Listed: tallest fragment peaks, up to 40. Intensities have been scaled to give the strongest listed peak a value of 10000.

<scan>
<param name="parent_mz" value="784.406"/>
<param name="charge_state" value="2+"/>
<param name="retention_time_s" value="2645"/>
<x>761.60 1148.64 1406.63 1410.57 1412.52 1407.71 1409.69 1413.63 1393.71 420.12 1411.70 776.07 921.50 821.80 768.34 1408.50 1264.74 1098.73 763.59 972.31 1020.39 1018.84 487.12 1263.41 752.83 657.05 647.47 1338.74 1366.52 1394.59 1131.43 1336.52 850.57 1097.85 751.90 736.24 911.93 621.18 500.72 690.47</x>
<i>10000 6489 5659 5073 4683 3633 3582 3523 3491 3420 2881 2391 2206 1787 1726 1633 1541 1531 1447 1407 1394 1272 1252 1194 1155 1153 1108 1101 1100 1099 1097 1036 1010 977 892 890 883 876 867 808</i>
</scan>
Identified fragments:
1148.64 y10+
1393.71 b10+
420.12 b1+
921.50 y8+
1264.74 b9+
647.47 b3+
1394.59 b10+ iso1
850.57 y7+
690.47 a4+
Putative IDs: {"[+304.2071]-DQVANS[+27.9949]AFVER": "90%"}
Modified residues: a TMTpro tag on the N-terminus and formylation on S6
Formula: C61[13C]7H107N17[15N]2O23
Calculated monoisotopic mass: 1566.7963 Da
Share of listed intensity explained: 24%
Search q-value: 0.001
Protein: Heat shock protein HSP 90-alpha (Hsp90aa1, P07901)
Position in protein: 501-511
Neutral mass: 1566.797 Da

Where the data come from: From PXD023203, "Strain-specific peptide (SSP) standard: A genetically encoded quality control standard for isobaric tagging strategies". The sample was prepared from Mus musculus. Recorded for this sample: material: liver; mixed channels: liver from 8 mouse strains (129S1/SvImJ, A/J, C57BL/6J, CAST/EiJ, NOD/ShiLtJ, NZO/HlLtJ, PWK/PhJ, WSB/EiJ). Proteins were cut into peptides with trypsin. Mass spectrometer: Orbitrap Eclipse. Fragmentation method: CID. Fragment tolerance: 0.5 m/z.